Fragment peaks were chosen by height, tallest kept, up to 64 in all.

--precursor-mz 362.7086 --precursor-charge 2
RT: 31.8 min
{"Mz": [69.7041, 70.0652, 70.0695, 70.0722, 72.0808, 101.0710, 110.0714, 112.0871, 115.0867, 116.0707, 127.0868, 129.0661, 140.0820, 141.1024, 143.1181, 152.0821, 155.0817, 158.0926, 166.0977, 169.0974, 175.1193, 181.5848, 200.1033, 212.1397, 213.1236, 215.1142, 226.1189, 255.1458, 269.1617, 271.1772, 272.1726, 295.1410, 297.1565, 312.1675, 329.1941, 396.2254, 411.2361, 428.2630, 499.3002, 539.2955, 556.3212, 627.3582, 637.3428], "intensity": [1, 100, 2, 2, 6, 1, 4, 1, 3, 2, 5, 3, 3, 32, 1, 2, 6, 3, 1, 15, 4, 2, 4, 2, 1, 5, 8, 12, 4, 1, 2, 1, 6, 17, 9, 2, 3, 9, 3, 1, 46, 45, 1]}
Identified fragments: 70.0652 [immonium P] | 101.0710 [int(AG-CO)] | 112.0871 [immonium R-NH3] | 127.0868 [a2] | 129.0661 [int(AG)] | 141.1024 [int(PA-CO)] | 155.0817 [b2] | 158.0926 [y1-NH3] | 169.0974 [int(PA)] | 175.1193 [y1] | 226.1189 [b3] | 255.1458 [y2-NH3] | 272.1726 [y2] | 312.1675 [y3-NH3] | 329.1941 [y3] | 396.2254 [b5] | 499.3002 [y5]
Best match: GPAGLGPR (prob. 85%) / PGAGLGPR (prob. 10%)
Precursor error: -0.2 ppm
Explained intensity: 59%
Backbone bonds with an ion: 5 of 7
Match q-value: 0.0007
Measured neutral mass: 723.403 Da
Residues the ladder does not order: G1-P2, G4-L5

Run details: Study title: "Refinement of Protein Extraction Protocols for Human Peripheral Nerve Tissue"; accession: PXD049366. Sample: Homo sapiens. The sample: material: sural nerve tissue, fresh frozen; extract: 8 M urea, Bioruptor sonication. The digestion used trypsin. These are HCD spectra acquired on Orbitrap Eclipse.